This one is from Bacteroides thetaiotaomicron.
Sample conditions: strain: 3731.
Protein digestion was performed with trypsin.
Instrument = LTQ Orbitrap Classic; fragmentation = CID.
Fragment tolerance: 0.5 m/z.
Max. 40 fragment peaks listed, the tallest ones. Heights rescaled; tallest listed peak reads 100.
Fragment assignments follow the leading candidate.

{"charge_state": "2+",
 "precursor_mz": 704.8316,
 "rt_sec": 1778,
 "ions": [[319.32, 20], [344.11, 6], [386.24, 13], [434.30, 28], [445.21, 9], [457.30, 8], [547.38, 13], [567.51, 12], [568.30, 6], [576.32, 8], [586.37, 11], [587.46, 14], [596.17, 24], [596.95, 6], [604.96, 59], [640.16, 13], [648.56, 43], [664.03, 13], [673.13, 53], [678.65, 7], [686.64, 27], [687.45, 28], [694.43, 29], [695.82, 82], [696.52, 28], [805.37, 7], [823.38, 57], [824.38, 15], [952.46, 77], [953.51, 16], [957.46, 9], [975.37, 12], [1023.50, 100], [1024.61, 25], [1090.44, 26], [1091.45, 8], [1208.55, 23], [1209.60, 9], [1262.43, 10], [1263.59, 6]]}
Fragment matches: y3 +TAK at 319.32 | y4 +D at 434.30 | y5 +L at 547.38 | y6 +M[Oxidation] at 694.43 | y7 +E at 823.38 | y8 +E at 952.46 | y9 +A at 1023.50 | y10^2 +Q at 576.32 | y11 +G at 1208.55 | y11^2 at 604.96 | y12^2 +S at 648.56 | b4 at 386.24 | b5 +A at 457.30 | b6 +E at 586.37 | b9 +EM[Oxidation]L at 975.37 | b10 +D at 1090.44 | y7-H2O at 805.37 | y10-H2O^2 at 567.51 | b9-H2O at 957.46 | parent-H2O^2 at 695.82 | y7 13C at 824.38 | y8 13C at 953.51 | y9 13C at 1024.61 | b10 13C at 1091.45 | y11 13C at 1209.60
What it could be: {"ISGQAEEM[Oxidation]LDTAK": "very high"}
Mods: oxidation on M8 | Chemical formula: C57H97N15O24S | Calculated monoisotopic mass: 1407.6552 Da | Precursor mass error: -4.6 ppm | Bond coverage: 10 of 12 | Measured neutral mass: 1407.649 Da | Residues whose order the peaks leave open: T11-K13